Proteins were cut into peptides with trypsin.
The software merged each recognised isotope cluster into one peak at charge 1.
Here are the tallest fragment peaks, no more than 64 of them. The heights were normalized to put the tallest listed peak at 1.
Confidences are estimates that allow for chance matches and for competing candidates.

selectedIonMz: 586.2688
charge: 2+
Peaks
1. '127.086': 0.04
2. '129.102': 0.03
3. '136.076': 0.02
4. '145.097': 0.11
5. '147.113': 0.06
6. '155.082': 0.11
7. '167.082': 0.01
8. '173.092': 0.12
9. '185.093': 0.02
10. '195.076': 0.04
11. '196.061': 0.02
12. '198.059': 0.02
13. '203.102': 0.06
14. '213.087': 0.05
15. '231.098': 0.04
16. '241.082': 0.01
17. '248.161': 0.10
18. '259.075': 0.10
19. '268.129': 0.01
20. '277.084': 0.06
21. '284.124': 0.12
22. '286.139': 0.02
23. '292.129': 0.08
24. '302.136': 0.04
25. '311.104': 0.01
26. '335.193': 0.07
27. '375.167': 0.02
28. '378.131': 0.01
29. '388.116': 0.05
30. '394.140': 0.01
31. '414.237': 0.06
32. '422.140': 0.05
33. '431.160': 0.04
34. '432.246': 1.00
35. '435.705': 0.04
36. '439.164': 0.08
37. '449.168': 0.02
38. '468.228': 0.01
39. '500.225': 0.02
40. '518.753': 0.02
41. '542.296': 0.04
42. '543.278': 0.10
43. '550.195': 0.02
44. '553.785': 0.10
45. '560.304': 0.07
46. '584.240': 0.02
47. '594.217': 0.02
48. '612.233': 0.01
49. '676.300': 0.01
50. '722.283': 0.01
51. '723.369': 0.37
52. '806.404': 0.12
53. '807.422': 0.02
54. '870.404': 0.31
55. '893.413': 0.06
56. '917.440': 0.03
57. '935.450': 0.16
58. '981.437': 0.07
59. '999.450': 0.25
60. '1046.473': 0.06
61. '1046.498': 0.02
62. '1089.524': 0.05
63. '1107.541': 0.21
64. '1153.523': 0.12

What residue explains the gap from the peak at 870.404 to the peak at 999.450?
Taking the difference yields 129.046, in agreement with glutamate (E), residue mass 129.043.

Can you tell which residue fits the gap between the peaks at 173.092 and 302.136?
That is a gap of 129.044, so it matches glutamate (E) (residue mass 129.043).

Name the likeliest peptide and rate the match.
  ATEM(+15.99)YQPSTK	0.99

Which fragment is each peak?
147.113 (y1) | 248.161 (y2) | 335.193 (y3) | 432.246 (y4) | 560.304 (y5) | 723.369 (y6) | 870.404 (y7) | 435.705 (y7 2+) | 999.450 (y8) | 500.225 (y8 2+) | 173.092 (b2) | 302.136 (b3) | 449.168 (b4) | 612.233 (b5) | 129.102 (y1-H2O) | 414.237 (y4-H2O) | 542.296 (y5-H2O) | 543.278 (y5-NH3) | 806.404 (y7-CH4SO) | 935.450 (y8-CH4SO) | 981.437 (y8-H2O) | 468.228 (y8-CH4SO 2+) | 155.082 (b2-H2O) | 284.124 (b3-H2O) | 431.160 (b4-H2O) | 594.217 (b5-H2O) | 722.283 (b6-H2O) | 145.097 (a2) | 584.240 (a5) | 167.082 (internal PS-H2O) | 185.093 (internal PS) | 203.102 (internal TE-CO) | 213.087 (internal TE-H2O) | 231.098 (internal TE) | 259.075 (internal EM(+15.99)-H2O) | 268.129 (internal PST-H2O) | 277.084 (internal EM(+15.99)) | 286.139 (internal PST) | 292.129 (internal YQ) | 311.104 (internal M(+15.99)Y) | 378.131 (internal TEM(+15.99)) | 439.164 (internal M(+15.99)YQ) | 136.076 (Imm-Y)